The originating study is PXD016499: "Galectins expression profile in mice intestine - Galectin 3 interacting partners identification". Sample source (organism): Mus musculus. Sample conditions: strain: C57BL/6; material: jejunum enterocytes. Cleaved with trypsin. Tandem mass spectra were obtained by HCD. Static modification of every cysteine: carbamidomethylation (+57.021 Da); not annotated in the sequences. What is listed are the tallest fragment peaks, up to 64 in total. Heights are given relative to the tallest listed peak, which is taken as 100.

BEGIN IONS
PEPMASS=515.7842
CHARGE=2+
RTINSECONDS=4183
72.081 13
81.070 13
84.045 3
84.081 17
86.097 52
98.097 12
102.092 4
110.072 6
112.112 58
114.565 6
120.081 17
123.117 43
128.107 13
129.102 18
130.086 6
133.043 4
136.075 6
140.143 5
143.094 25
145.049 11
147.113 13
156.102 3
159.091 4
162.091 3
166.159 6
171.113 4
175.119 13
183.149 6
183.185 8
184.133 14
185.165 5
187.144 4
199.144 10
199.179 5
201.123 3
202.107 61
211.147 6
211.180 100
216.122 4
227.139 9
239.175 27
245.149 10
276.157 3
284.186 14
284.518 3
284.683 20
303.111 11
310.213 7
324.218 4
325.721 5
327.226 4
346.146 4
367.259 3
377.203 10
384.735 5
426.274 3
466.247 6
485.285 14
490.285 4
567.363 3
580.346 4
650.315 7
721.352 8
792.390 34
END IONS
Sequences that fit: {"[Delta:H(2)C(2)]-VLAACLTEK": 0.85}
Theoretical neutral mass: 1029.5529 Da
Precursor neutral mass: 1029.554 Da
Order not fixed by the main ion series: V1-L2
Assignments: 211.180: a2, 86.097: imm. L/I, 792.390: y7, 239.175: b2, 129.102: y1-H2O, 84.081: imm. K-NH3, 72.081: imm. V, 147.113: y1, 98.097: a1, 303.111: internal AAC, 377.203: y3, 721.352: y6, 310.213: b3, 650.315: y5, 130.086: y1-NH3, 490.285: y4, 133.043: imm. C(cam), 84.045: imm. E-H2O, 276.157: y2